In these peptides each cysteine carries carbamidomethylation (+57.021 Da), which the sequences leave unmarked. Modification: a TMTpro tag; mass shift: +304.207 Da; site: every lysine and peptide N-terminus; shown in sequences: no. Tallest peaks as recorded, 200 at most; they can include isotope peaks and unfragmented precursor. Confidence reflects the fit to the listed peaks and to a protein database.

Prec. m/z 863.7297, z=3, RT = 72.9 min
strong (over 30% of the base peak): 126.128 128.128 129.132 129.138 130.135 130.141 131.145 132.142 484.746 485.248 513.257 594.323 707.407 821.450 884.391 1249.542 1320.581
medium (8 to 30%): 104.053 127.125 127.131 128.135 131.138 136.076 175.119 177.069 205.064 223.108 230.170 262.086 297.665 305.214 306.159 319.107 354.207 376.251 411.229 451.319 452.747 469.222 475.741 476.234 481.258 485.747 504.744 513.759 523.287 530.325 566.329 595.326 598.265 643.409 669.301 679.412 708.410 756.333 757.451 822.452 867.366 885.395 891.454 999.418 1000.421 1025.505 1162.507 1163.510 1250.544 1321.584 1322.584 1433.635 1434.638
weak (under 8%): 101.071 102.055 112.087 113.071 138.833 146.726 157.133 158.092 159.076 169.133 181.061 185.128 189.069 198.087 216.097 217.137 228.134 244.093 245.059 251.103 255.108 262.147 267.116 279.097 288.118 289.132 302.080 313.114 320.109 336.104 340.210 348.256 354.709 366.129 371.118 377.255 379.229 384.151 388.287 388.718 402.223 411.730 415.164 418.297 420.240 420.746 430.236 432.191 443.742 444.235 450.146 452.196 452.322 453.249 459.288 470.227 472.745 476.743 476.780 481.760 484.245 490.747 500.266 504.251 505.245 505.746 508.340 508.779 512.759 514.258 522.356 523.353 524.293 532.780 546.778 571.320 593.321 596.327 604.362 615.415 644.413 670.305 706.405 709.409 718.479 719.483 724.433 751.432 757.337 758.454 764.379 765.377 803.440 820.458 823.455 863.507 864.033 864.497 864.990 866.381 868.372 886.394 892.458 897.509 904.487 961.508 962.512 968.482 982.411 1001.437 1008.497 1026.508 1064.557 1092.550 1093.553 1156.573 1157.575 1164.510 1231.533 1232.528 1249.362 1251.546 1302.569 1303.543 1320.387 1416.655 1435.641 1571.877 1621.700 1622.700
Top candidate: AM(+15.99)ALNM(+15.99)GMLASYDQSAEYMR
Confidence: near certain
PTMs: oxidation on M2 and oxidation on M6 | Chemical formula: C102[13C]7H174N26[15N]2O36S4 | Bonds covered: 16 of 19 | Neutral mass: 2588.167 Da
Ion assignments:
ion	m/z
y1	175.119
y2	306.159
y3	469.222
y4	598.265
y5	669.301
y6	756.333
y7	884.391
y8	999.418
y12	1433.635
y14	1621.700
b1	376.251
b2	523.287
b3	594.323
b4	707.407
b5	821.450
b6	968.482
b7	1025.505
y1-NH3	158.092
y2-NH3	289.132
y3-NH3	452.196
y7-H2O	866.381
y7-NH3	867.366
b2-CH4SO	459.288
b3-CH4SO	530.325
b4-CH4SO	643.409
b5-CH4SO	757.451
b5-H2O	803.440
b6-CH4SO	904.487
b7-CH4SO	961.508
b8-CH4SO	1092.550
a1	348.256
a3	566.329
a4	679.412
int AL-CO	157.133
int AS	159.076
int M(+15.99)G-CO	177.069
int AL	185.128
int GM	189.069
int QS-H2O	198.087
int M(+15.99)G	205.064
int QS	216.097
int SY-CO	223.108
int LN	228.134
int DQ	244.093
int SY	251.103
int NM(+15.99)	262.086
int YD	279.097
int SAE	288.118
int NM(+15.99)G	319.107
int M(+15.99)GM	336.104
int SYD	366.129
int LNM(+15.99)G	432.191
int NM(+15.99)GM	450.146
immonium Q	101.071
immonium E	102.055
immonium M	104.053
immonium R-NH3	112.087
immonium Y	136.076
tag ion	305.214
reporter ion	126.128
reporter ion	127.125
reporter ion	127.131
reporter ion	128.128
reporter ion	128.135
reporter ion	129.132
reporter ion	129.138
reporter ion	130.135
reporter ion	130.141
reporter ion	131.138
reporter ion	131.145
reporter ion	132.142
int NM(+15.99)G isotope	320.109
b1 isotope	377.255
y3 isotope	470.227
b2 isotope	524.293
b3 isotope	595.326
b3 2nd isotope	596.327
b4-CH4SO isotope	644.413
y5 isotope	670.305
b4 isotope	708.410
b4 2nd isotope	709.409
y6 isotope	757.337
b5-CH4SO isotope	758.454
b5 isotope	822.452
b5 2nd isotope	823.455
y7-NH3 isotope	868.372
y7 isotope	885.395
y7 2nd isotope	886.394
b7-CH4SO isotope	962.512
y8 isotope	1000.421
b7 isotope	1026.508
b8-CH4SO isotope	1093.553
y12 isotope	1434.638
y12 2nd isotope	1435.641
y14 isotope	1622.700

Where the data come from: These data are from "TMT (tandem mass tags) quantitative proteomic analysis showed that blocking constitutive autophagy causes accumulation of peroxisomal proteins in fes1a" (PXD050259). organism=Arabidopsis thaliana. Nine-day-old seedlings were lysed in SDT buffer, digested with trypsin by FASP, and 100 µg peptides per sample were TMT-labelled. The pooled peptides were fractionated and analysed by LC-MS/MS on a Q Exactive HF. Conditions of this sample: material: seedlings; medium: MS solid medium. The enzyme used for digestion was trypsin. Fragmentation by HCD; spectra measured on Q Exactive HF.